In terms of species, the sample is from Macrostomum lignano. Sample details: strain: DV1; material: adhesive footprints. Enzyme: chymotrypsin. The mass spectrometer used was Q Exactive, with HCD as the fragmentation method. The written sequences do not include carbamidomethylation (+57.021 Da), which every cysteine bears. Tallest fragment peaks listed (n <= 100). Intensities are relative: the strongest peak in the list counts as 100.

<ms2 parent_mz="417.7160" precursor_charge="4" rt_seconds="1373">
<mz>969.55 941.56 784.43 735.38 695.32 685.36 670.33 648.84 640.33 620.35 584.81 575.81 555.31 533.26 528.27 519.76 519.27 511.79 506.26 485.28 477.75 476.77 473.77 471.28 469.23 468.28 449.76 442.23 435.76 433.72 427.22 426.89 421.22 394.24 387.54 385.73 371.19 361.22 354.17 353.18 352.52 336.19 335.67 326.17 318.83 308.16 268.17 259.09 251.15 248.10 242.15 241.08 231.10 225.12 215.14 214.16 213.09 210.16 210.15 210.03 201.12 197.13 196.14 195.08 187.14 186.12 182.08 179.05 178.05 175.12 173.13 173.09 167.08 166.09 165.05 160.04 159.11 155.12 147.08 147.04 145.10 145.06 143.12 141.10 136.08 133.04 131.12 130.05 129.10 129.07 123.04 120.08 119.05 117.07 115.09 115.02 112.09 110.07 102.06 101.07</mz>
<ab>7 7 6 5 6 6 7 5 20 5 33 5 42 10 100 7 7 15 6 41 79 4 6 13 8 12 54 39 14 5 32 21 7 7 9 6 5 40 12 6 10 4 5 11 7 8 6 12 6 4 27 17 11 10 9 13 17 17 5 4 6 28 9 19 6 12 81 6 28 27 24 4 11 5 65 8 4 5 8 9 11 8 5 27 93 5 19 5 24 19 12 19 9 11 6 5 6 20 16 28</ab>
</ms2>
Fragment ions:
* 175.12 = y1 +R
* 361.22 = y3 +SV
* 533.26 = y5 +GD
* 670.33 = y6 +H
* 335.67 = y6++
* 442.23 = y8++ +GR
* 477.75 = y9++ +A
* 318.83 = y9+++
* 528.27 = y10++ +T
* 352.52 = y10+++
* 584.81 = y11++ +I
* 648.84 = y12++ +Q
* 259.09 = b2 +EE
* 433.72 = y8-NH3++
* 469.23 = y9-NH3++
* 519.27 = y10-H2O++
* 519.76 = y10-NH3++
* 575.81 = y11-H2O++
* 640.33 = y12-NH3++
* 241.08 = b2-H2O
* 354.17 = b3-H2O
* 102.06 = a1
* 231.10 = a2
* 353.18 = ELQ-H2O internal
* 371.19 = ELQ internal
* 101.07 = imm(Q)
* 110.07 = imm(H)
* 112.09 = imm(R-NH3)
Candidates: {"EELQITAGRHGDSVR": "very strong"}
Elemental formula: C68H114N24O25
Calculated monoisotopic mass: 1666.8387 Da
Intensity explained: 33%
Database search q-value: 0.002
From protein: Keratin, type II cytoskeletal 1 (KRT1, P04264)
Protein positions: 378-392
Observed mass: 1666.835 Da
Peptide ends: one end was not made by the enzyme
Residues the ladder does not order: G8-R9, G11-D12, S13-V14